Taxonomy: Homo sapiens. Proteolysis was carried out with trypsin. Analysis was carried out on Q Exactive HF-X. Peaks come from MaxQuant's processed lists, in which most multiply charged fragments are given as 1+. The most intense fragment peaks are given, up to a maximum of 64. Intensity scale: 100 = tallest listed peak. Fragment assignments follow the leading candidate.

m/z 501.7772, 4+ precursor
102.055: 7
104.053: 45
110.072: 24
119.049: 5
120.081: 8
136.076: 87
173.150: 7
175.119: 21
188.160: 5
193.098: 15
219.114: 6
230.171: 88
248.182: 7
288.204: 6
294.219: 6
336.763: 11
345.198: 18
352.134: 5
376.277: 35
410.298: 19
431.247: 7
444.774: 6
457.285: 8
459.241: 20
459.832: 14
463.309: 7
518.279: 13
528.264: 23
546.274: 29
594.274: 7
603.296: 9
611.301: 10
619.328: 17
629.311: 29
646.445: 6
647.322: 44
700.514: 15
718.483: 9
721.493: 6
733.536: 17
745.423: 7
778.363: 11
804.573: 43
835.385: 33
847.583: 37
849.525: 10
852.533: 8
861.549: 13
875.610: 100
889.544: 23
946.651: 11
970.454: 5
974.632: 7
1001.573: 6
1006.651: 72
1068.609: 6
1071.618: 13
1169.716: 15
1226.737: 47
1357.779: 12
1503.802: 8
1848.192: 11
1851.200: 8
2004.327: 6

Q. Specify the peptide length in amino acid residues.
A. It has 12 residues.

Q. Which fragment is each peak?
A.
376.277: y1
733.536: y2
804.573: y3
875.610: y4
1006.651: y5
1169.716: y6
1226.737: y7
1357.779: y8
345.198: b1
459.241: b2
546.274: b3
647.322: b4
778.363: b5
835.385: b6
528.264: b3-H2O
629.311: b4-H2O
431.247: a2
518.279: a3
619.328: a4
352.134: MGY internal
104.053: imm(M)
136.076: imm(Y)
230.171: intact tag

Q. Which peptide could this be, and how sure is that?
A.
1. (+229.16)-DNSTMGYMAAK(+229.16)K(+229.16) - 99%

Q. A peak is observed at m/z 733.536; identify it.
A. The m/z 733.536 peak is y2, meaning the last 2 residues (KK), charge 1+.

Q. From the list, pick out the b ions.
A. b1, b2, b3, b4, b5 and b6.

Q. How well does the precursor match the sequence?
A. The expected m/z is 501.7770, making the error +0.4 ppm.